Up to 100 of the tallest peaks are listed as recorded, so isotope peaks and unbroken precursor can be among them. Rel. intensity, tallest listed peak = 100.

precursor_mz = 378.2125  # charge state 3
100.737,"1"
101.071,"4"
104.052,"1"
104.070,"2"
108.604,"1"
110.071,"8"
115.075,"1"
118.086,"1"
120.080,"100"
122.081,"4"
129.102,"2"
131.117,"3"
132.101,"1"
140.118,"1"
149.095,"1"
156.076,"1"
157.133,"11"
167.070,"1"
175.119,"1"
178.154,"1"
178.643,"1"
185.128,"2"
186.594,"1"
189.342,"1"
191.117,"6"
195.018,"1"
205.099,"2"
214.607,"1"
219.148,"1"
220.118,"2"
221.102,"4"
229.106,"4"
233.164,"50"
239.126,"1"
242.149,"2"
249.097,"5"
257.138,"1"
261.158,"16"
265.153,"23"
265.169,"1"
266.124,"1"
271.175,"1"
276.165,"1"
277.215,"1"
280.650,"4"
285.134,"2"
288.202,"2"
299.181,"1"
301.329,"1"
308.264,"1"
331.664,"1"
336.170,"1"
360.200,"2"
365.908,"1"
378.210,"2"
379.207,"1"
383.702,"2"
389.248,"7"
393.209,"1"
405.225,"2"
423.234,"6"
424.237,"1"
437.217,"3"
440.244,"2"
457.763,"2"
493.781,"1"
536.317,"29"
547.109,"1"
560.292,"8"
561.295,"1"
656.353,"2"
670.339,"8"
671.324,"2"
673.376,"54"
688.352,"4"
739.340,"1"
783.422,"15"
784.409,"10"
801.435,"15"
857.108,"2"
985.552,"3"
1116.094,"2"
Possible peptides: {"FALQHFTRL": "near certain"}
Modifications: none; Precursor error: -2.9 ppm; Intensity explained: 60%; Protein: cAMP-dependent protein kinase type II-beta regulatory subunit (PRKAR2B, P31323)
Identified fragments: y1 (132.101) | y2 (288.202) | y3 (389.248) | y4 (536.317) | y5 (673.376) | y6 (801.435) | y7^2+ (457.763) | y8 (985.552) | y2-NH3 (271.175) | y5-NH3 (656.353) | y6-H2O (783.422) | y6-NH3 (784.409) | a2 (191.117) | prec^3+ (378.210) | internal-AL-CO (157.133) | internal-AL (185.128) | internal-LQ (242.149) | internal-HF-CO (257.138) | internal-QH (266.124) | internal-HF (285.134) | internal-LQH (379.207) | internal-FTR (405.225) | immonium Q (101.071) | immonium H (110.071) | immonium F (120.080)

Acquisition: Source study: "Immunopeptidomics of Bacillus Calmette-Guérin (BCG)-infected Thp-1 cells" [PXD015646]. Sample details: organism: Homo sapiens infected with Mycobacterium bovis BCG; strain: THP-1; material: macrophage-like cells (PMA-differentiated); treatment: infection with BCG-GFP; extract: HLA class I-bound peptides (W6/32 immunoprecipitation); fraction: pooled odd HPLC fractions. Which protease was used? None; the peptides were measured undigested. Note that the instrument was Orbitrap Fusion Lumos.